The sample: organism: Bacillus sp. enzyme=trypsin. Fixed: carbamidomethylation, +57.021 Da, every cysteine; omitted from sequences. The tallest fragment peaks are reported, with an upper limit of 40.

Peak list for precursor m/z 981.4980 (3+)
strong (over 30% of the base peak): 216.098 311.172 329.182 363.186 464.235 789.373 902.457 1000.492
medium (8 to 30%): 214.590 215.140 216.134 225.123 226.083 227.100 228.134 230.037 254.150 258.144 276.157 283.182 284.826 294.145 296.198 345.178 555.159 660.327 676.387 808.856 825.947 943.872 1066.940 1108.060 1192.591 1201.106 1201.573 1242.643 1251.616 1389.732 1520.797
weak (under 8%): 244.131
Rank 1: LTNLTGESKWYEMSIRIEDIVTSEK (high, 90%)
Mods: none
Monoisotopic mass: 2941.4743 Da
Precursor error: -0.7 ppm
Explained intensity: 54%
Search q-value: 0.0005
Neutral mass: 2941.472 Da
Order not shown by the fragments: L1-T2, L4-E12, M13-D19, I20-V21, E24-K25
Ion assignments:
  215.140 b2+
  216.098 int(TN)
  216.134 int(SK)
  228.134 int(NL)
  258.144 y2-H2O+
  276.157 y2+
  311.172 b3-H2O+
  329.182 b3+
  345.178 y3-H2O+
  363.186 y3+
  464.235 y4+
  676.387 y6+
  1520.797 y13+